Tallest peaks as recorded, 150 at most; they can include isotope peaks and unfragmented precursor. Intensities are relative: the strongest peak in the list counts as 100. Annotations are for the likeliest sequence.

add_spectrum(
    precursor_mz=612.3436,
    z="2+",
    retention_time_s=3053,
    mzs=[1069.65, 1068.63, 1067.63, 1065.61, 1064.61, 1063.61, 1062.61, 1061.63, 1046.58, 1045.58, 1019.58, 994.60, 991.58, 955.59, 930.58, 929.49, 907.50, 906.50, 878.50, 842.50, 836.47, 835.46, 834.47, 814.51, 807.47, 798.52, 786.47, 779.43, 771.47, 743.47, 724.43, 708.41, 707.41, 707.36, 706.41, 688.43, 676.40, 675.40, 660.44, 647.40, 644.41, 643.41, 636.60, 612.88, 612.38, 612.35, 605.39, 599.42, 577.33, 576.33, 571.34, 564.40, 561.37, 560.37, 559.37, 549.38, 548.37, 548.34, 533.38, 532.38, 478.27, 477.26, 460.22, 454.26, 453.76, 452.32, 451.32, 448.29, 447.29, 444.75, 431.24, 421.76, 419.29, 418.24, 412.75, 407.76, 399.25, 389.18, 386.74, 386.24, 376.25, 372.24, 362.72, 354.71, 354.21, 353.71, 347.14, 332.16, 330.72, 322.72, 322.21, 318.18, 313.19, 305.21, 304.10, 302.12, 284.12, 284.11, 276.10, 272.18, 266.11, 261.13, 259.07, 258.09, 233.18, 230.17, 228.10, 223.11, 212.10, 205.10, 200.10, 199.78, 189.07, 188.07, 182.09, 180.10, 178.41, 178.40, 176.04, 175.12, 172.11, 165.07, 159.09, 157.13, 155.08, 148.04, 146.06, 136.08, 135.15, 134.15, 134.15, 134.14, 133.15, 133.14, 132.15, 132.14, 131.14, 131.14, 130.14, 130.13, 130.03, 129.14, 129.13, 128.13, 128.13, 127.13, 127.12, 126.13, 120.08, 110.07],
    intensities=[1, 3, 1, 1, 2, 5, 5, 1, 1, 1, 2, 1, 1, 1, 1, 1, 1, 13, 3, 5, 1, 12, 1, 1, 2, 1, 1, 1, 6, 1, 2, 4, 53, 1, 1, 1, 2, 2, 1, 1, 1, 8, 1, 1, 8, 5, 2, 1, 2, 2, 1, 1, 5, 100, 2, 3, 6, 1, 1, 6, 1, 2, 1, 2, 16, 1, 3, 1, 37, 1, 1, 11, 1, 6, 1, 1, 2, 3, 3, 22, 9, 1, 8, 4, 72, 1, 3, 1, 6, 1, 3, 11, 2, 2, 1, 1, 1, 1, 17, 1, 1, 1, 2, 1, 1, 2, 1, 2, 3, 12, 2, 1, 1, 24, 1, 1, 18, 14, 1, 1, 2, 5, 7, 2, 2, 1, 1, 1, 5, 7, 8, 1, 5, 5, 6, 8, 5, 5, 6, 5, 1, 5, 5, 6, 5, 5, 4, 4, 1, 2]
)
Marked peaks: 126.13 reporter ion; 127.12 reporter ion; 127.13 reporter ion; 128.13 reporter ion; 128.13 reporter ion; 129.13 reporter ion; 129.14 reporter ion; 130.13 reporter ion; 130.14 reporter ion; 131.14 reporter ion; 131.14 reporter ion; 132.14 reporter ion; 132.15 reporter ion; 133.14 reporter ion; 133.15 reporter ion; 134.14 reporter ion; 134.15 reporter ion; 134.15 reporter ion; 135.15 reporter ion; 159.09 imm W; 172.11 int QA-CO; 200.10 int QA; 205.10 y1; 261.13 int IM[Oxidation]; 276.10 int M[Oxidation]Q; 305.21 cleaved tag; 313.19 int QAL; 318.18 y2; 332.16 int AIM[Oxidation]; 347.14 int M[Oxidation]QA; 376.25 b1; 389.18 int IM[Oxidation]Q; 419.29 a2; 447.29 b2; 448.29 b2 isotope; 460.22 int AIM[Oxidation]Q; 532.38 a3; 533.38 a3 isotope; 560.37 b3; 561.37 b3 isotope; 643.41 b4-CH4SO; 644.41 b4-CH4SO isotope; 707.41 b4; 708.41 b4 isotope; 771.47 b5-CH4SO; 807.47 a5; 835.46 b5; 836.47 b5 isotope; 842.50 b6-CH4SO; 878.50 a6; 906.50 b6; 907.50 b6 isotope; 955.59 b7-CH4SO; 1019.58 b7
Top hit: [TMTpro]-AAIM[Oxidation]QALW
Match probability: 0.99
Could also be: nothing close
Mods: a TMTpro tag on the N-terminus and oxidation on M4; Formula: C50[13C]7H91N11[15N]2O14S; Calculated monoisotopic mass: 1222.6705 Da; Explained intensity: 57%; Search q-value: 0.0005; Precursor neutral mass: 1222.673 Da; Cleavage: one end was not made by the enzyme; Order not fixed by the main ion series: none

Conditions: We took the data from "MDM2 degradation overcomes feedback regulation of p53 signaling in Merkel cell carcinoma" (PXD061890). The biological source of the sample is Homo sapiens. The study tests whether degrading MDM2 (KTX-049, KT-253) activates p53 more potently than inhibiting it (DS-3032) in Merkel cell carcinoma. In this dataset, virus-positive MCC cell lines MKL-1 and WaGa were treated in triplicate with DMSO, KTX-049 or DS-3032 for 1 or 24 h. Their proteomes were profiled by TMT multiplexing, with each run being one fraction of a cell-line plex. Cells lysed in 8 M urea/EPPS, reduced (TCEP), alkylated (iodoacetamide), methanol-chloroform precipitated, trypsin digested, TMT labelled and fractionated; analysed on Orbitrap Fusion Lumos. Proteolysis: trypsin. MS instrument: Orbitrap Fusion Lumos | fragmentation: HCD.